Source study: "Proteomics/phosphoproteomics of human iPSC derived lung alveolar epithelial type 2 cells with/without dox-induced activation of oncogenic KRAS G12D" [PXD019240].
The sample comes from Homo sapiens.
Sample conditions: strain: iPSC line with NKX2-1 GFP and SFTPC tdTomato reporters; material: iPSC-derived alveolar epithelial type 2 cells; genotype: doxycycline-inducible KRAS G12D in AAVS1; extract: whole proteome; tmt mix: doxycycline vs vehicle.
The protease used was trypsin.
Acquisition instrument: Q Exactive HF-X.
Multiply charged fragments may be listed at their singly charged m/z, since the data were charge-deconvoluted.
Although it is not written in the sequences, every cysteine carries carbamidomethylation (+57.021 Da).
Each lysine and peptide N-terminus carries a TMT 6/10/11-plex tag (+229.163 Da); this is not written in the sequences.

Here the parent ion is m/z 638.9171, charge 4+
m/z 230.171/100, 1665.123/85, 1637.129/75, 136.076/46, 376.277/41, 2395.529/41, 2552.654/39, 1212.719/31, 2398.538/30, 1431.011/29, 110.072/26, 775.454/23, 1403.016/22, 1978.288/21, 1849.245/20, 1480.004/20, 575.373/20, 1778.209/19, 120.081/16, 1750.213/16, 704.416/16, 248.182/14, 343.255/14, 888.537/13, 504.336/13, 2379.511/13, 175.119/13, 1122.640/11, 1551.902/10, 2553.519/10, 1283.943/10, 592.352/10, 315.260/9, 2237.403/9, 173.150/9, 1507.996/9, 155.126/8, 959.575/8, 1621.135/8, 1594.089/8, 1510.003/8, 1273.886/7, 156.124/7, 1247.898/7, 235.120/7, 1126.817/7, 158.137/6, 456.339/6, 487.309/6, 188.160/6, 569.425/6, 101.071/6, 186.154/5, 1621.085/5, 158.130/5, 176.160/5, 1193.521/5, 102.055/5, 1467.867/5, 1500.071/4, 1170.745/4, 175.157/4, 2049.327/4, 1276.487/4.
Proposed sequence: ILLKKFPHLAEAQK
Probability correct: 99%
Theoretical neutral mass: 2551.6389 Da | Precursor mass error: +0.1 ppm | Protein match: Large ribosomal subunit protein uL29m (MRPL47, Q9HD33) | Position in protein: 233-246 | Taxon: Homo sapiens
Labelled peaks: 376.277: y1, 504.336: y2, 575.373: y3, 704.416: y4, 775.454: y5, 888.537: y6, 1122.640: y8, 343.255: b1, 456.339: b2, 569.425: b3, 1283.943: b5, 1431.011: b6, 1665.123: b8, 1778.209: b9, 1849.245: b10, 1978.288: b11, 2049.327: b12, 487.309: y2-NH3, 315.260: a1, 1403.016: a6, 1637.129: a8, 1750.213: a9, 2552.654: prec, 101.071: imm Q, 102.055: imm E, 110.072: imm H, 120.081: imm F, 230.171: tag ion